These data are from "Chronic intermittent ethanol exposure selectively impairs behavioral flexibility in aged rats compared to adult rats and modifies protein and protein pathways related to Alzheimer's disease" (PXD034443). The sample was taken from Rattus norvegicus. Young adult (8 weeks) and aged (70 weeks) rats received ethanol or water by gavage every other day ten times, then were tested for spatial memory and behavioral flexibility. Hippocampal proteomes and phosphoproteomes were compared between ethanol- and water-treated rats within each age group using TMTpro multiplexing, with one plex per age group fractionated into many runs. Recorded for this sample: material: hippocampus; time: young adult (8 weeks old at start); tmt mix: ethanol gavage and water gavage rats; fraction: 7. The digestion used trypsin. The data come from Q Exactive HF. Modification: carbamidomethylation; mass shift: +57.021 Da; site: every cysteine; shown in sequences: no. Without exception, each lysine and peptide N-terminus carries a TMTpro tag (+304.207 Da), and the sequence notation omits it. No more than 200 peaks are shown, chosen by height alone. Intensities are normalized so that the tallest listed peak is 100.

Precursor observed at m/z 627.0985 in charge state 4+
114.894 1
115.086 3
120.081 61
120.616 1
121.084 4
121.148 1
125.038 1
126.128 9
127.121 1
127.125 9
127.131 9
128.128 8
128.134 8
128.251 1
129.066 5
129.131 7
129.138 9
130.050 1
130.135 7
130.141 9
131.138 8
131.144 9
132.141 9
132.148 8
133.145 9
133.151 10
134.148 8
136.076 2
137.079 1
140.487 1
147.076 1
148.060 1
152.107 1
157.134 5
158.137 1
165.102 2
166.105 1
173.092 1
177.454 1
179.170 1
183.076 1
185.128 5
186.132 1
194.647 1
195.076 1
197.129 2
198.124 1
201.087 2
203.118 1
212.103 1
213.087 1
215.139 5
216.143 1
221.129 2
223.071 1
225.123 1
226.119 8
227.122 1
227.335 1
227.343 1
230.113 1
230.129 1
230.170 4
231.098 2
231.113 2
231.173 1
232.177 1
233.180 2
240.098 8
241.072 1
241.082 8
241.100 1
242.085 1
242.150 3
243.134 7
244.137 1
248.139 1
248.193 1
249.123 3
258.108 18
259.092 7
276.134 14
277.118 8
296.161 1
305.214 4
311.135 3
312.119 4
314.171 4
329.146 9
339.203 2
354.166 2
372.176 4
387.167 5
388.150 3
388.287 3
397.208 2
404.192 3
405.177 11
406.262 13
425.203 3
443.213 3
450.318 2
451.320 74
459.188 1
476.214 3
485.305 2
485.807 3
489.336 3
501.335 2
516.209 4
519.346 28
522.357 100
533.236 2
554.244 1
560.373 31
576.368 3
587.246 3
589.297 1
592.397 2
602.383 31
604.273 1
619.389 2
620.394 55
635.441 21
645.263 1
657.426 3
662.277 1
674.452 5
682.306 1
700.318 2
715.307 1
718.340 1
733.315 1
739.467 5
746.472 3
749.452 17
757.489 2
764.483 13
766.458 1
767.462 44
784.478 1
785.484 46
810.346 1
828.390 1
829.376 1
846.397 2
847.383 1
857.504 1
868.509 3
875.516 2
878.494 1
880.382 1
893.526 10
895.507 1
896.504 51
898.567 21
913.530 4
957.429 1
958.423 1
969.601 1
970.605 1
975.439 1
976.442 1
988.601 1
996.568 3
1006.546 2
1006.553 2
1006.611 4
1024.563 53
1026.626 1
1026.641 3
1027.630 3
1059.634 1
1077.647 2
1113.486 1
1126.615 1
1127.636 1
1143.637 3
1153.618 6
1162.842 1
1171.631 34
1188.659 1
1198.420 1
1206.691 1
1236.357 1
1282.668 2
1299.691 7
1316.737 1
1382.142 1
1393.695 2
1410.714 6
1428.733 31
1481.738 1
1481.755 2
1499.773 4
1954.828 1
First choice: TITFEQFQEALEELAK - 0.99
Theoretical neutral mass: 2504.3660 Da
Intensity explained: 81%
Backbone bonds with an ion: 15 of 15
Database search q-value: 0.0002
Protein: Tubulin polymerization-promoting protein (Tppp, D3ZQL7)
Taxon: Rattus norvegicus
What each peak is:
  120.08 F immonium
  121.08 F immonium iso1
  126.13 tag reporter
  127.12 tag reporter
  127.13 tag reporter
  127.13 tag reporter
  128.13 tag reporter
  128.13 tag reporter
  129.13 tag reporter
  129.14 tag reporter
  130.14 tag reporter
  130.14 tag reporter
  131.14 tag reporter
  131.14 tag reporter
  132.14 tag reporter
  132.15 tag reporter
  133.15 tag reporter
  133.15 tag reporter
  134.15 tag reporter
  157.13 int AL-CO
  158.14 int AL-CO iso1
  173.09 int EA-CO
  183.08 int EA-H2O
  185.13 int AL
  186.13 int AL iso1
  197.13 int IT-H2O
  201.09 int EA
  215.14 int IT
  216.14 int IT iso1
  221.13 int TF-CO
  225.12 int LE-H2O
  230.11 int EQ-CO
  231.10 int EE-CO
  231.11 int TF-H2O
  240.10 int EQ-H2O
  241.08 int EE-H2O
  241.10 int EQ-H2O iso1
  242.09 int EE-H2O iso1
  243.13 int LE
  244.14 int LE iso1
  248.14 int QF-CO
  249.12 int TF
  258.11 int EQ
  259.09 int EE
  276.13 int QF
  277.12 int FE
  296.16 int EAL-H2O
  305.21 intact tag
  311.14 int QEA-H2O
  314.17 int EAL
  329.15 int QEA
  354.17 int LEE-H2O
  372.18 int LEE
  387.17 int FEQ-H2O
  404.19 int QFQ
  405.18 int FEQ
  406.26 b1
  443.21 int EALE
  451.32 y1
  476.21 int FQEA
  501.34 b2-H2O
  519.35 b2
  522.36 y2
  533.24 int EQFQ
  592.40 a3
  602.38 b3-H2O
  620.39 b3
  635.44 y3
  739.47 a4
  746.47 y4-H2O
  749.45 b4-H2O
  764.48 y4
  767.46 b4
  868.51 a5
  875.52 y5-H2O
  878.49 b5-H2O
  893.53 y5
  896.50 b5
  988.60 y6-H2O
  996.57 a6
  1006.55 b6-H2O
  1006.61 y6
  1024.56 b6
  1059.63 y7-H2O
  1077.65 y7
  1143.64 a7
  1153.62 b7-H2O
  1171.63 b7
  1206.69 y8
  1282.67 b8-NH3
  1299.69 b8
  1316.74 y9-H2O
  1410.71 b9-H2O
  1428.73 b9
  1481.76 b10-H2O
  1499.77 b10